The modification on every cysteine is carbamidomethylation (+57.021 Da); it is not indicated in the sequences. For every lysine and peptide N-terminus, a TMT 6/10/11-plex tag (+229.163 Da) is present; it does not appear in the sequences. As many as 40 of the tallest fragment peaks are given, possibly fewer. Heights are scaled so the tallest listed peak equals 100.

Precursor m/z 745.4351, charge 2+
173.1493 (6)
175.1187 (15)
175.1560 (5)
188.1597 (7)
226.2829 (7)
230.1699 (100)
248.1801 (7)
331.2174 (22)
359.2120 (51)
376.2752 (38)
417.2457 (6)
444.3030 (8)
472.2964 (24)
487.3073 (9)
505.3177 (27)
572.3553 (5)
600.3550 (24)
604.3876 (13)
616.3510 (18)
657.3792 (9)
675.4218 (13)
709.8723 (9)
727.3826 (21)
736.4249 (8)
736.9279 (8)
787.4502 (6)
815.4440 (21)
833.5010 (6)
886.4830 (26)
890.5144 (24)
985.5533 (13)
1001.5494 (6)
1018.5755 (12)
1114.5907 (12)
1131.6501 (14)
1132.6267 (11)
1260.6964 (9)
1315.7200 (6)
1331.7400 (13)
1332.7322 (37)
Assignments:
- 376.2752: y1 +K
- 505.3177: y2 +E
- 604.3876: y3 +V
- 675.4218: y4 +A
- 833.5010: y6 +SA
- 417.2457: y6^2
- 890.5144: y7 +G
- 1018.5755: y8 +Q
- 1131.6501: y9 +L
- 359.2120: b1 +E
- 472.2964: b2 +L
- 600.3550: b3 +Q
- 657.3792: b4 +G
- 815.4440: b6 +SA
- 886.4830: b7 +A
- 985.5533: b8 +V
- 1114.5907: b9 +E
- 487.3073: y2-H2O
- 1001.5494: y8-NH3
- 727.3826: b5-NH3
- 331.2174: a1
- 444.3030: a2
- 572.3553: a3
- 787.4502: a6
- 736.4249: precursor-H2O^2
- 736.9279: precursor-NH3^2
- 230.1699: cleaved tag
Sequences that fit:
- ELQGSAAVEK, probability 99%
PTMs: only the fixed ones
Formula: C59[13C]8H114N14[15N]2O21
Precursor mass error: +0.2 ppm
Share of listed intensity explained: 78%
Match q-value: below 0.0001
Protein: Monoacylglycerol lipase ABHD6 (ABHD6, Q9BV23)
Residues: 190-199

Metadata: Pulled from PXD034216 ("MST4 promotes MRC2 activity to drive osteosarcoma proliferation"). The biological material was derived from Homo sapiens. Conditions of this sample: strain: SaOS-2; material: osteosarcoma cells; tmt mix: MST4 overexpression and empty vector control, three replicates each. The enzyme used for digestion was trypsin. Fragmentation by HCD; spectra measured on Orbitrap Fusion.